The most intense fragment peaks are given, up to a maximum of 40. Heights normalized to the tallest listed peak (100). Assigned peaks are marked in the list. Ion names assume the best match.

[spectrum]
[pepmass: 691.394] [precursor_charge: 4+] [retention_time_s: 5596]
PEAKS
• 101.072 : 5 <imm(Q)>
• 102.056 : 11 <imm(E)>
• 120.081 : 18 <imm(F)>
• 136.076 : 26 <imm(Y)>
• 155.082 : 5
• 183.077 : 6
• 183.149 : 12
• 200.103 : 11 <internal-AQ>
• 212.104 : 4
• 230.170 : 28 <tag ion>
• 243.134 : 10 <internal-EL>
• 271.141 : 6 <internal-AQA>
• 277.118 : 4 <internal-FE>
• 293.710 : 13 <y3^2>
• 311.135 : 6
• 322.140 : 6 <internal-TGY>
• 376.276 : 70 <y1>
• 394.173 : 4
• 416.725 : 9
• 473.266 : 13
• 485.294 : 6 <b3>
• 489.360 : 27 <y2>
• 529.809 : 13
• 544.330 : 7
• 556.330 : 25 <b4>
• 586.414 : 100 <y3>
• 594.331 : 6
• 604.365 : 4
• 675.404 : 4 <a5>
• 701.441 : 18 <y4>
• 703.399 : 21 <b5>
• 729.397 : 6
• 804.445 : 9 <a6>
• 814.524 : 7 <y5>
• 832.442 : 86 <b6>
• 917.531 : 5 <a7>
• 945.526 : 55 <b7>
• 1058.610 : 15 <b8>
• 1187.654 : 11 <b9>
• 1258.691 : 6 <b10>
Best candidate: [TMT6plex]-PGTAFELLEAQAATGYVIDPIK[TMT6plex] [99%]
Modified residues: a TMT 6/10/11-plex tag on the N-terminus and a TMT 6/10/11-plex tag on K22
Molecular formula: C122[13C]8H206N26[15N]2O37
Calculated monoisotopic mass: 2761.5308 Da
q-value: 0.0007
Source protein: Plectin (Plec, Q9QXS1)
Protein positions: 4104-4125
Protein's organism: Mus musculus
Precursor neutral mass: 2761.547 Da
Stretches of unproven order: P1-T3, Q11-V17

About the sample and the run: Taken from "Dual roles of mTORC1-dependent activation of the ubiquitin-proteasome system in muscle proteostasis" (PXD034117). Taxonomy: Mus musculus. Recorded for this sample: material: skeletal muscle. Digest: trypsin. Data were collected on Q Exactive HF.